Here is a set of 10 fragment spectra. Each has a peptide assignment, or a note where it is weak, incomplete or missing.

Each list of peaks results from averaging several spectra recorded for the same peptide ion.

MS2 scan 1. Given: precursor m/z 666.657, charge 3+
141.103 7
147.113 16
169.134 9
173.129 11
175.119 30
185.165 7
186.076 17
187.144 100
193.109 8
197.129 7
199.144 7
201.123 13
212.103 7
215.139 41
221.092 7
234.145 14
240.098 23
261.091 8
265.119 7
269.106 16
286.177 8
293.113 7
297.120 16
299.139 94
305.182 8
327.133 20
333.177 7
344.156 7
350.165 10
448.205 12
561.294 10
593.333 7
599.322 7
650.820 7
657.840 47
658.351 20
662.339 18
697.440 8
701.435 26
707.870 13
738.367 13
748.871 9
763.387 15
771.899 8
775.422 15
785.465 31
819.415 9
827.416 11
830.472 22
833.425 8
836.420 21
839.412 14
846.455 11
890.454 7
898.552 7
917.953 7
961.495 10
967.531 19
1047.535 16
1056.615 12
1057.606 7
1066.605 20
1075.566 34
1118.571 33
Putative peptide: YYEQNDESALPRNIASK
Conf.: very high, 99%
Theoretical neutral mass: 1996.9490 Da
Organism: Escherichia coli
Annotation: {"147.113": "y1 +K", "234.145": "y2 +S", "305.182": "y3 +A", "785.465": "y7", "898.552": "y8 +L", "1056.615": "y10 +SA", "593.333": "y11++ +E", "707.870": "y13++ +ND", "771.899": "y14++ +Q", "836.420": "y15++ +E", "917.953": "y16++ +Y", "327.133": "b2 +YY", "201.123": "y4-NH3++", "763.387": "y14-NH3++", "827.416": "y15-H2O++", "299.139": "a2", "1057.606": "y10 isotope"}

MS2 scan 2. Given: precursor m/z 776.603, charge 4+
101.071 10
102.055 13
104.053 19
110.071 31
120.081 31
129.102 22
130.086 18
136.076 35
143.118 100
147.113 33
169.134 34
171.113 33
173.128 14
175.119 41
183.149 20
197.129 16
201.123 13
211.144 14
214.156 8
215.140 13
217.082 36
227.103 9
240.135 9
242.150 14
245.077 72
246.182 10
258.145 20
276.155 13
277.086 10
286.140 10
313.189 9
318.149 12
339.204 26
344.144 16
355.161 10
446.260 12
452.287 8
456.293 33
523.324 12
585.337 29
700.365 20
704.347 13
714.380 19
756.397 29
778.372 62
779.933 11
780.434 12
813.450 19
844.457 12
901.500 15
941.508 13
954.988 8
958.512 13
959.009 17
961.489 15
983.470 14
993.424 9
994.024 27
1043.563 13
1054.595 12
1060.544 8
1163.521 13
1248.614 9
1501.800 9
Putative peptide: GIM[Oxidation]EGEYDHLPEQAFYM[Oxidation]VGSIEEAVEK
Conf.: high, 90%
Theoretical neutral mass: 3102.3838 Da
Organism: Escherichia coli
Annotation: {"147.113": "y1 +K", "276.155": "y2 +E", "446.260": "y4 +AV", "704.347": "y6 +EE", "961.489": "y9 +GSI", "1060.544": "y10 +V", "171.113": "b2 +GI", "318.149": "b3 +M[Oxidation]", "129.102": "y1-H2O", "130.086": "y1-NH3", "258.145": "y2-H2O", "143.118": "a2", "355.161": "internal-PEQ", "101.071": "imm Q", "102.055": "imm E", "104.053": "imm M", "110.071": "imm H", "120.081": "imm F", "136.076": "imm Y"}

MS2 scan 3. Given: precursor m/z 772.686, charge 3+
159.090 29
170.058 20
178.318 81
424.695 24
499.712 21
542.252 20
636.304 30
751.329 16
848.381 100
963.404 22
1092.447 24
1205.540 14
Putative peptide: WPLAHMM[Oxidation]DLLEDPDFNEAR
Conf.: low, 45%
Next best: WPLAHM[Oxidation]MDLLEDPDFNEAR (low, 40%); none of these (very low, 15%)
The fragments leave the site open.
Organism: Escherichia coli
Annotation, taking the likeliest candidate: {"636.304": "y5", "751.329": "y6 +D", "848.381": "y7 +P", "424.695": "y7++", "963.404": "y8 +D", "1092.447": "y9 +E", "1205.540": "y10 +L", "499.712": "b8++", "159.090": "imm W"}

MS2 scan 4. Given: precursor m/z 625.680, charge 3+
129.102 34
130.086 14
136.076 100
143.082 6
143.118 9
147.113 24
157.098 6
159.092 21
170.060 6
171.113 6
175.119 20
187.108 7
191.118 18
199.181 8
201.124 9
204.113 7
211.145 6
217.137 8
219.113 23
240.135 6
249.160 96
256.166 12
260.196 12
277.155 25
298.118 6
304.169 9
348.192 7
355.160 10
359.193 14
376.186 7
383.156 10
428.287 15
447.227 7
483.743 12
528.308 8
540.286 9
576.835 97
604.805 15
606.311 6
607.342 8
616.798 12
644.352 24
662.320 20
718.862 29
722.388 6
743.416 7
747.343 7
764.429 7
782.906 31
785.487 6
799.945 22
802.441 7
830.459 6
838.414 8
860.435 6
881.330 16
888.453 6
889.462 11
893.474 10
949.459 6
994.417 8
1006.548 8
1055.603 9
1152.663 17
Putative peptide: YIAFLDPPKETTAPALK
Conf.: very high, 99%
Theoretical neutral mass: 1874.0190 Da
Organism: Escherichia coli
Annotation: {"147.113": "y1 +K", "260.196": "y2 +L", "428.287": "y4 +PA", "830.459": "y8", "1055.603": "y10 +PK", "528.308": "y10++", "1152.663": "y11 +P", "576.835": "y11++", "764.429": "y14++ +FLD", "799.945": "y15++ +A", "277.155": "b2 +YI", "348.192": "b3 +A", "129.102": "y1-H2O", "130.086": "y1-NH3", "249.160": "a2", "191.118": "internal-AF-CO", "219.113": "internal-AF", "240.135": "internal-APA", "359.193": "internal-KET", "376.186": "internal-FLD", "447.227": "internal-AFLD", "136.076": "imm Y"}

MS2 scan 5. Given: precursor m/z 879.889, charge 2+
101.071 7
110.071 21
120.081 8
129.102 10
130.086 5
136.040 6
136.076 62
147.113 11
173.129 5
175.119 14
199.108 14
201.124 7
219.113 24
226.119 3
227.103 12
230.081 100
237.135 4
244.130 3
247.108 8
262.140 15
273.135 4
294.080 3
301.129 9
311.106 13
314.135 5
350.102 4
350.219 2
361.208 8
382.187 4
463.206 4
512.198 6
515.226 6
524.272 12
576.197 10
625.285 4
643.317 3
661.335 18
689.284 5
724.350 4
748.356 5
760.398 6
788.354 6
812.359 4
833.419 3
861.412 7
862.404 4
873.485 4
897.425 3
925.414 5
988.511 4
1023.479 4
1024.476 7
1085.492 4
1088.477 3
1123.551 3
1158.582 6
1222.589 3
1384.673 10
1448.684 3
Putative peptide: YM[Oxidation]PESM[Oxidation]DIVHYVDK
Conf.: very high, 99%
Theoretical neutral mass: 1757.7641 Da
Organism: Escherichia coli
Annotation: {"147.113": "y1 +K", "262.140": "y2 +D", "361.208": "y3 +V", "524.272": "y4 +Y", "661.335": "y5 +H", "760.398": "y6 +V", "873.485": "y7 +I", "988.511": "y8 +D", "1222.589": "y10 +SM[Oxidation]", "1448.684": "y12 +PE", "311.106": "b2 +YM[Oxidation]", "129.102": "y1-H2O", "130.086": "y1-NH3", "244.130": "y2-H2O", "643.317": "y5-H2O", "1158.582": "y10-CH4SO", "1384.673": "y12-CH4SO", "247.108": "b2-CH4SO", "314.135": "internal-PES", "350.102": "internal-SM[Oxidation]D", "350.219": "internal-IVH", "515.226": "internal-HYVD", "576.197": "internal-PESM[Oxidation]D", "689.284": "internal-PESM[Oxidation]DI", "110.071": "imm H", "136.076": "imm Y"}

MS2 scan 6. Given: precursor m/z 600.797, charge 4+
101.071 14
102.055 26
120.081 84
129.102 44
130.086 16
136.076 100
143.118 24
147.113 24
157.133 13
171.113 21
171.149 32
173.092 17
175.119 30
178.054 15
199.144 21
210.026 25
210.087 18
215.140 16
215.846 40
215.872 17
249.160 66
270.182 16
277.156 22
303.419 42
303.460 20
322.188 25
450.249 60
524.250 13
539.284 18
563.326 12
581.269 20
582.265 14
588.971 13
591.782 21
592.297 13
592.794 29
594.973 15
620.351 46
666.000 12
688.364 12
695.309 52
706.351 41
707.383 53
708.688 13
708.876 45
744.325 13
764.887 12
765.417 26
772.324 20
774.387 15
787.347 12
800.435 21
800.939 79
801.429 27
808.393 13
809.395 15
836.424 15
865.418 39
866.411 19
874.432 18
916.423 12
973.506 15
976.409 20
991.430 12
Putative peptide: YLEEN[Deamidated]AKKEGVNSTESGLQFR
Conf.: low, 55%
Next best: YLEENAKKEGVN[Deamidated]STESGLQFR (very low, 35%)
The fragments leave the site open.
Organism: Escherichia coli
Annotation, taking the likeliest candidate: {"175.119": "y1 +R", "322.188": "y2 +F", "450.249": "y3 +Q", "563.326": "y4 +L", "620.351": "y5 +G", "707.383": "y6 +S", "836.424": "y7 +E", "708.688": "y19+++", "277.156": "b2 +YL", "249.160": "a2", "101.071": "imm Q", "102.055": "imm E", "120.081": "imm F", "136.076": "imm Y"}

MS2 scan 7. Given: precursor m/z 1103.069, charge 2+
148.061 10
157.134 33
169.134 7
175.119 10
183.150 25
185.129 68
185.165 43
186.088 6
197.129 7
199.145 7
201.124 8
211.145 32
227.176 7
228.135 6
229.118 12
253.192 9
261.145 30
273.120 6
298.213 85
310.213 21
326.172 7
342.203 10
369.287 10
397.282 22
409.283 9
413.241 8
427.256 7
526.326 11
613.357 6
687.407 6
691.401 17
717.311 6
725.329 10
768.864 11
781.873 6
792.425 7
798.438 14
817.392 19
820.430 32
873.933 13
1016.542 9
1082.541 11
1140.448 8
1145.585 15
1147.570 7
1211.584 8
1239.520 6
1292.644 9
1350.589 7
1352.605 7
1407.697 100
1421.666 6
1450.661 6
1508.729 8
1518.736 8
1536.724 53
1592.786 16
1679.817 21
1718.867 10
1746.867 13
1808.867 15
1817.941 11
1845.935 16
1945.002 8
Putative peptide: AILVESGQPVEFDEPLVVIE, carrying a sodium ion in place of a proton (+21.982 Da) at an undetermined site
Conf.: very high, 98%
Organism: Escherichia coli
Annotation: {"148.061": "y1 +E", "261.145": "y2 +I", "1211.584": "y10", "1592.786": "y14", "1679.817": "y15 +S", "1808.867": "y16 +E", "185.129": "b2 +AI", "298.213": "b3 +L", "397.282": "b4 +V", "526.326": "b5 +E", "613.357": "b6 +S", "798.438": "b8 +GQ", "1145.585": "b11 +PVE[Cation:Na]", "1292.644": "b12 +F", "1536.724": "b14 +DE", "1746.867": "b16 +PL", "1845.935": "b17 +V", "1945.002": "b18 +V", "342.203": "y3-H2O", "157.134": "a2", "369.287": "a4", "1508.729": "a14", "1718.867": "a16", "1817.941": "a17", "169.134": "internal-PV-CO", "183.150": "internal-PL-CO", "186.088": "internal-GQ", "197.129": "internal-PV", "199.145": "internal-VV", "201.124": "internal-VE-CO", "211.145": "internal-PL", "227.176": "internal-IL", "229.118": "internal-VE", "273.120": "internal-SGQ", "310.213": "internal-PLV", "409.283": "internal-PLVV"}

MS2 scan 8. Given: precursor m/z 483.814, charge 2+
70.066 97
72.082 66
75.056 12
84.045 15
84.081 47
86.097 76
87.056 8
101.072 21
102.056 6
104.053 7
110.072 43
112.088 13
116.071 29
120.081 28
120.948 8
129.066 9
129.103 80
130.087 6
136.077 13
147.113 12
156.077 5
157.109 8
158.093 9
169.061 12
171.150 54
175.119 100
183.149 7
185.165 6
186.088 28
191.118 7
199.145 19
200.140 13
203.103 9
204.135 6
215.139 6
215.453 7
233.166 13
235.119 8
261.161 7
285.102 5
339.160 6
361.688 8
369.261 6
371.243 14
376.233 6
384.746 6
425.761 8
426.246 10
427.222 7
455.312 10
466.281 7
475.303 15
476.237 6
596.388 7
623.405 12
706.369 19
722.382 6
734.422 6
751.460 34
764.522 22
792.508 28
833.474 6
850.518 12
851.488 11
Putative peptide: VVQRLPVR
Conf.: high, 90%
Theoretical neutral mass: 965.6134 Da
Organism: Escherichia coli
Annotation: {"175.119": "y1 +R", "371.243": "y3 +PV", "384.746": "y6++ +QRL", "199.145": "b2 +VV", "596.388": "b5 +QRL", "792.508": "b7 +PV", "157.109": "y1-H2O", "158.093": "y1-NH3", "623.405": "y5-NH3", "751.460": "y6-NH3", "376.233": "y6-NH3++", "850.518": "y7-NH3", "466.281": "b4-NH3", "171.150": "a2", "764.522": "a7", "475.303": "precursor-NH3++", "70.066": "imm P", "72.082": "imm V", "84.045": "imm Q-NH3", "86.097": "imm L/I", "101.072": "imm Q", "112.088": "imm R-NH3"}

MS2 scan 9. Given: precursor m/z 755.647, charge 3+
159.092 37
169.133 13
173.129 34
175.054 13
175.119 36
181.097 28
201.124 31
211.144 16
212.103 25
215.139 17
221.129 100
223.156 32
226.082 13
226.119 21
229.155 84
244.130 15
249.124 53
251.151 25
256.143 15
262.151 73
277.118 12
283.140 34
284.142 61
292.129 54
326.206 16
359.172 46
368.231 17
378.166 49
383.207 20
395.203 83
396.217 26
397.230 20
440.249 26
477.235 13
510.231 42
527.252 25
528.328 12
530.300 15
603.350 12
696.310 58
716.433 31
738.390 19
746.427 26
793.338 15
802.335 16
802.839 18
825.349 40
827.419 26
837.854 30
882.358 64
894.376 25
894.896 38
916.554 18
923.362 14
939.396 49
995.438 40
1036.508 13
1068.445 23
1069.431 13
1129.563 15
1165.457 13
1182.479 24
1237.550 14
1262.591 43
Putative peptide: YQWQN[Deamidated]YGAANENEWDGYR
Conf.: high, 90%
Next best: YQWQ[Deamidated]NYGAANENEWDGYR (very low, 5%)
The fragments leave the site open.
Theoretical neutral mass: 2263.9195 Da
Organism: Escherichia coli
Annotation, taking the likeliest candidate: {"175.119": "y1 +R", "395.203": "y3 +GY", "510.231": "y4 +D", "696.310": "y5 +W", "825.349": "y6 +E", "939.396": "y7 +N", "1068.445": "y8 +E", "1182.479": "y9 +N", "292.129": "b2 +YQ", "1165.457": "y9-NH3", "923.362": "b7-H2O", "159.092": "imm W", "1069.431": "y8 isotope"}

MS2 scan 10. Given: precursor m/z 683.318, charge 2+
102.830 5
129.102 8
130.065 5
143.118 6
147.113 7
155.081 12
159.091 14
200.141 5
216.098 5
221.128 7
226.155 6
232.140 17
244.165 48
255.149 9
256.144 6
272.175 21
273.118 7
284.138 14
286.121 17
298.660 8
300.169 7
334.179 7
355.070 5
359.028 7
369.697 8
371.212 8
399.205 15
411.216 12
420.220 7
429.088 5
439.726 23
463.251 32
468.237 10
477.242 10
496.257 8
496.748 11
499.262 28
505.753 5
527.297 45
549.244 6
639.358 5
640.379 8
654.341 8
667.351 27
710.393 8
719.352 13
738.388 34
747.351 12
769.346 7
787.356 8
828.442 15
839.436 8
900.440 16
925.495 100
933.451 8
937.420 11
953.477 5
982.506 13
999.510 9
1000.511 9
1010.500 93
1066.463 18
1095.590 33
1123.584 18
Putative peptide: WLESMGIMAN[Deamidated]GR
Conf.: high, 90%
Theoretical neutral mass: 1364.6217 Da
Organism: Escherichia coli
Annotation: {"232.140": "y2 +GR", "549.244": "y5 +MAN[Deamidated]", "719.352": "y7 +GI", "937.420": "y9 +SM", "1066.463": "y10 +E", "300.169": "b2 +WL", "272.175": "a2", "159.091": "imm W"}

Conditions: The specimen is from Escherichia coli. Precursors were fragmented using HCD.